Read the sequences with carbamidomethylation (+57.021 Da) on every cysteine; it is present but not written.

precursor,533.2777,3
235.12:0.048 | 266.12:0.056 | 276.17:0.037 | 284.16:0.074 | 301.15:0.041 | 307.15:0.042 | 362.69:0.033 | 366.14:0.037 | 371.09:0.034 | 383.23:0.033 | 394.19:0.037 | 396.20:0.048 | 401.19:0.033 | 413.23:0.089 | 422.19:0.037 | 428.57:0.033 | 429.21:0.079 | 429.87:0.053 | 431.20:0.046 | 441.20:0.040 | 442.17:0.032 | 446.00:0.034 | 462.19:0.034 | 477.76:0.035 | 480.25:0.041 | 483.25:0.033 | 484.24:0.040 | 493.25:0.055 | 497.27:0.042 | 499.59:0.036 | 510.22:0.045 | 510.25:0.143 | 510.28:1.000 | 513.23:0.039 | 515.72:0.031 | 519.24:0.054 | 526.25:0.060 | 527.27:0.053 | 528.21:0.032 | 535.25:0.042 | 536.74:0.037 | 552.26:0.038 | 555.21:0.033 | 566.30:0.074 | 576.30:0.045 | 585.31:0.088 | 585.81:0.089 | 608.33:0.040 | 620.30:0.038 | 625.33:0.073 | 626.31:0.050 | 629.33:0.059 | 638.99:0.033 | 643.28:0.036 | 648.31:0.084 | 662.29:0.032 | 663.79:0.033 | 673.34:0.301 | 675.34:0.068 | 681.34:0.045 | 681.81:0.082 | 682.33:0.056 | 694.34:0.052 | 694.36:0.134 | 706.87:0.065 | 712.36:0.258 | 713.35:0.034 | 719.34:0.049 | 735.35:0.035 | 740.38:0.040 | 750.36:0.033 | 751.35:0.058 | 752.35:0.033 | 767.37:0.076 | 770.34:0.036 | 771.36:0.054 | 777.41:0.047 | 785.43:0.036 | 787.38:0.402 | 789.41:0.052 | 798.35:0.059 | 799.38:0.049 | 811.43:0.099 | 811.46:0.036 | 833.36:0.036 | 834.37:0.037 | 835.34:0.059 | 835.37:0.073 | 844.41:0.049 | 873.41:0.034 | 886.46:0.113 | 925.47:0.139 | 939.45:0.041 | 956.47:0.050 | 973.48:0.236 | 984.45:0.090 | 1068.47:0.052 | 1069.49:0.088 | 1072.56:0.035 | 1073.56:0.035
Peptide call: ANDKPVSVNYPHTR (prob. 99%)
PTMs: none; Theoretical neutral mass: 1596.8009 Da; Share of listed intensity explained: 54%; Bond coverage: 10 of 13; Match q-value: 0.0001; Neutral mass: 1596.811 Da
Explained peaks:
235.12  internal PH
276.17  y2
284.16  internal PVS
301.15  internal SVN
383.23  internal PVSV
394.19  y6++
396.20  y3-NH3
413.23  y3
429.21  b4
493.25  y4-NH3
497.27  internal PVSVN
510.28  y4
526.25  b5
527.27  precursor-H2O+++
576.30  y10-H2O++
585.31  y10++
585.81  y10++ M+1
625.33  b6
673.34  y5
694.36  b7-H2O
706.87  y12++
712.36  b7
770.34  y6-NH3
787.38  y6
811.43  b8
886.46  y7
925.47  b9
956.47  y8-NH3
973.48  y8
1072.56  y9
1073.56  y9 M+1

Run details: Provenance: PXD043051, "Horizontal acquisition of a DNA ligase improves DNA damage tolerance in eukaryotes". The material is from Adineta vaga. Recorded for this sample: material: whole animal soluble protein extract. The peptides come from proteins digested with trypsin. Instrument for these spectra: timsTOF Pro.